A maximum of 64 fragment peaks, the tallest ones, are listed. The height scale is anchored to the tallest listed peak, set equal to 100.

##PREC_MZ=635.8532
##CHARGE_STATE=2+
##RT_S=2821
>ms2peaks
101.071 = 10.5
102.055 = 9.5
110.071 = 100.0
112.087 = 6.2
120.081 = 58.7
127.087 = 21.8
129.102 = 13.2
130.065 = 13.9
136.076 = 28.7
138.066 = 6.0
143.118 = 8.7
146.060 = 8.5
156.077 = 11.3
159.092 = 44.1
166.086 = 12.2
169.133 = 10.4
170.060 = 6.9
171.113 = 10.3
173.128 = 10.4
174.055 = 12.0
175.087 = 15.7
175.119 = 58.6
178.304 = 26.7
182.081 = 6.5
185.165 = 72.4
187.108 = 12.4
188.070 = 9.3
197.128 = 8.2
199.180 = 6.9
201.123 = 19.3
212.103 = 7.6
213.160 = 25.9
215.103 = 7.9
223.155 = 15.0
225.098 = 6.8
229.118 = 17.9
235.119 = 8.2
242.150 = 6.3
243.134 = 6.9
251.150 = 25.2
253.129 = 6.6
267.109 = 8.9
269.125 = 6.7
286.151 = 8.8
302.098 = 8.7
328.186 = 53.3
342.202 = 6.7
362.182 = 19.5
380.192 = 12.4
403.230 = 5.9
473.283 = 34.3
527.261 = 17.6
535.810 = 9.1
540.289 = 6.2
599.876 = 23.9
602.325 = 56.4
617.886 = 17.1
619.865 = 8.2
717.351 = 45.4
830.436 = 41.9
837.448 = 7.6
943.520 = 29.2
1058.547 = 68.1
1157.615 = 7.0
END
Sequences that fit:
1. LVDLLDEGLQR | secure
Molecular formula: C55H95N15O19; Error: -0.8 ppm; Bond coverage: 8 of 10; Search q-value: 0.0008; Protein: Probable arginine--tRNA ligase, cytoplasmic (O3P69_017657, A0AAW0TWP8); Location: 467-477; Protein's organism: Scylla paramamosain; Order not fixed by the main ion series: G8-Q10
Labelled peaks: 101.071: Q immonium; 102.055: E immonium; 112.087: R-NH3 immonium; 175.119: y1; 185.165: a2; 213.160: b2; 286.151: y2-NH3; 302.098: DEG internal; 328.186: b3; 342.202: DLL internal; 473.283: y4; 602.325: y5; 717.351: y6; 830.436: y7; 943.520: y8; 1058.547: y9; 1157.615: y10

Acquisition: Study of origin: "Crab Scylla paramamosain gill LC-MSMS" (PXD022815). The sample material stems from Scylla paramamosain. Proteolysis was carried out with trypsin. Instrument and fragmentation method: Orbitrap Fusion Lumos, HCD.